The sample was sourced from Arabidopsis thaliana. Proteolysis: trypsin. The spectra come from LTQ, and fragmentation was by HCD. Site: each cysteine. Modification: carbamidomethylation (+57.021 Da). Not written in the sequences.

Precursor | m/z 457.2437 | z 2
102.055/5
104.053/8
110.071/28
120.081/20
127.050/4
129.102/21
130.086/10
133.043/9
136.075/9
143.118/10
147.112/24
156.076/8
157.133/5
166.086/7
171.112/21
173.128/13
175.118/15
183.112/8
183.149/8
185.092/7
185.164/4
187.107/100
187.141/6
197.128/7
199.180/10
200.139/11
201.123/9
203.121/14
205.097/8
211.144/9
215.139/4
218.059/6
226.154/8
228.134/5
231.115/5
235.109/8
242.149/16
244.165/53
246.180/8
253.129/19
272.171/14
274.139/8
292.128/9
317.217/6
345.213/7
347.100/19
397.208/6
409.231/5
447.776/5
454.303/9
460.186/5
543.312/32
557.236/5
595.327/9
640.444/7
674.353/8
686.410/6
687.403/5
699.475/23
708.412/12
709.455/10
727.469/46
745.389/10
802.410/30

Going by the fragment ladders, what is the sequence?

The precursor m/z of 457.2437 at charge 2+ translates to a neutral mass of 912.473 Da.

y ions read from the C-terminal end; the starting point is water plus a proton (19.018):
y1 147.112: +128.094 = K
y2 244.165: +97.053 = P
y4 454.303: +210.138 = tentatively L/I + P, order unknown
Between the last y ion and the whole peptide (MH+): 459.18 = an unassigned stretch

b-ion series, N-terminus onward, starting at 1.007 (a proton):
b2 218.059: +217.052 = tentatively C(+57.02) + G, order unknown
b3 347.100: +129.041 = E
b4 460.186: +113.086 = L/I
b5 557.236: +97.050 = P
What is left from the last b ion to MH+ less water: 338.23 = an unassigned stretch

Joining the ladders at b 557.236 and y 244.165: 113.09 = L/I

Together the steps give (217.052 Da)ELPLPK, with each open stretch written as its mass. Mass does not tell L from I, so L stands for either.

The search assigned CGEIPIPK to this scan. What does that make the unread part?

The gap of 217.052 is C(cam)G, calculated 217.052.
Peptide mass: 912.474 Da (calculated).

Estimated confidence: 99%
Labelled peaks: 102.055: imm. E, 129.102: y1-H2O+, 130.086: y1-NH3+, 133.043: a1+, 147.112: y1+, 218.059: b2+, 226.154: y2-H2O+, 244.165: y2+, 347.100: b3+, 454.303: y4+, 460.186: b4+, 557.236: b5+